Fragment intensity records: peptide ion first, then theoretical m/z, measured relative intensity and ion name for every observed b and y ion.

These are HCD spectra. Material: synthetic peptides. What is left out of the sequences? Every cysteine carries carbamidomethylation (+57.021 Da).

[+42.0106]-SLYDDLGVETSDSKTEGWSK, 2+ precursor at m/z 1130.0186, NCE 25
147.113 11 y1
234.145 38 y2
243.134 14 b2
406.197 59 b3
420.224 13 y3
477.246 47 y4
521.224 20 b4
606.288 16 y5
636.251 81 b5
677.810 5 y12++
707.336 28 y6
727.344 9 y13++
749.335 60 b6
755.855 43 y14++
806.357 100 b7
812.397 93 y15++
835.431 8 y7
869.910 61 y16++
905.425 44 b8
922.463 57 y8
927.424 22 y17++
1008.955 36 y18++
1034.468 15 b9
1037.490 21 y9
1065.497 27 y19++
1124.522 43 y10
1135.515 5 b10
1225.570 63 y11
1354.612 86 y12
1453.681 18 y13
1510.702 69 y14
1623.786 9 y15
1738.813 5 y16

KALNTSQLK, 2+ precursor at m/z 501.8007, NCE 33
147.113 100 y1
200.139 20 b2
260.197 40 y2
313.223 14 b3
388.255 14 y3
402.235 6 y7++
427.266 3 b4
475.287 26 y4
528.314 11 b5
576.335 31 y5
615.346 17 b6
690.378 46 y6
743.405 40 b7
803.462 69 y7
856.489 20 b8
874.499 83 y8

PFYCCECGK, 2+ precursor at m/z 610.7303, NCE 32
147.113 4 y1
204.134 12 y2
245.128 46 b2
364.165 26 y3
407.138 3 y6++
408.192 7 b3
488.670 5 y7++
493.208 10 y4
562.204 3 y8++
568.222 4 b4
653.238 28 y5
813.269 48 y6
857.296 3 b6
976.332 100 y7
1123.401 61 y8

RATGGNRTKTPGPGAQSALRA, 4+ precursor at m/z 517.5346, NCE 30
246.156 4 y2
323.188 3 y6++
359.240 10 y3
380.879 7 b11+++
399.886 13 b12+++
430.277 17 y4
432.237 14 b13+++
435.743 24 y9++
451.244 13 b14+++
474.924 45 b15+++
512.780 37 y11++
517.309 100 y5
517.610 62 b16+++
522.289 9 b10++
546.620 8 b17+++
570.299 6 b18+++
570.815 4 b11++
599.326 53 b12++
645.368 31 y6
676.363 16 b14++
711.882 19 b15++
716.405 10 y7
773.426 22 y8
870.479 5 y9
927.501 6 y10

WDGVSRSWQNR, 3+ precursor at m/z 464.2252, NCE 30
175.119 7 y1
289.162 3 y2
302.114 2 b2
417.220 6 y3
423.720 3 y6++
467.236 18 y7++
516.770 10 y8++
545.281 88 y9++
602.794 100 y10++
603.300 57 y4
690.332 5 y5

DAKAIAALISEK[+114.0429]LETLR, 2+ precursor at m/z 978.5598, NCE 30
175.119 19 y1
315.166 11 b3
386.203 72 b4
389.251 20 y3
499.287 75 b5
518.293 13 y4
570.325 33 b6
641.362 27 b7
754.446 37 b8
867.530 31 b9
873.515 11 y6
885.528 19 y15++
921.046 26 y16++
1002.558 17 y7
1089.590 100 y8
1202.674 77 y9
1315.758 39 y10
1386.795 50 y11
1457.832 77 y12
1570.916 24 y13
1641.953 18 y14

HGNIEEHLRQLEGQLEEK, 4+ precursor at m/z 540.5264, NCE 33
147.113 47 y1
195.088 23 b2
259.645 4 y4++
276.155 59 y2
309.131 34 b3
323.674 4 y5++
362.853 6 b9+++
405.198 22 y3
405.539 26 b10+++
409.183 28 b7++
422.215 57 b4
443.234 17 b11+++
465.725 2 b8++
486.248 38 b12+++
493.935 22 y12+++
505.255 27 b13+++
518.282 39 y4
536.950 12 y13+++
537.277 14 y9++
543.776 19 b9++
547.941 57 b14+++
551.257 47 b5
579.964 4 y14+++
585.636 7 b15+++
607.805 36 b10++
615.328 19 y10++
617.658 4 y15+++
628.650 8 b16+++
646.341 10 y5
664.347 27 b11++
671.664 2 b17+++
671.870 59 y11++
674.680 13 y17+++
680.300 44 b6
703.362 50 y6
728.868 33 b12++
740.399 37 y12++
757.379 43 b13++
804.921 26 y13++
817.359 6 b7
821.408 100 b14++
832.405 19 y7
869.442 18 y14++
877.950 17 b15++
925.984 4 y15++
930.443 2 b8
942.472 7 b16++
945.489 5 y8

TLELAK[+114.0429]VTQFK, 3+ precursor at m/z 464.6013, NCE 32
147.113 33 y1
215.139 100 b2
294.181 44 y2
344.182 22 b3
422.240 18 y3
432.751 12 y6++
457.266 6 b4
468.269 20 y7++
523.287 86 y4
524.811 5 y8++
528.303 6 b5
589.332 5 y9++
622.356 90 y5
864.494 19 y6
935.531 35 y7
1048.615 7 y8

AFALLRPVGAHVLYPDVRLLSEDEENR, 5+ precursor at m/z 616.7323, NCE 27
175.119 10 y1
219.113 46 b2
289.162 13 y2
290.150 22 b3
336.713 3 b6++
385.240 2 b7++
403.234 5 b4
418.204 14 y3
492.243 22 y12+++
524.594 9 y13+++
547.247 12 y4
567.333 17 b11++
578.948 3 y14+++
616.867 52 b12++
659.379 2 b18+++
662.274 9 y5
673.409 10 b13++
680.347 100 y11++
695.352 10 y17+++
734.768 4 b20+++
737.860 60 y12++
754.940 6 b14++
763.779 3 b21+++
786.387 44 y13++
803.412 12 y21+++
806.793 5 b22+++
845.136 3 b23+++
855.445 2 y22+++
860.980 2 b16++
867.918 24 y14++
924.460 41 y15++
925.562 2 b9
973.995 11 y16++
996.599 4 b10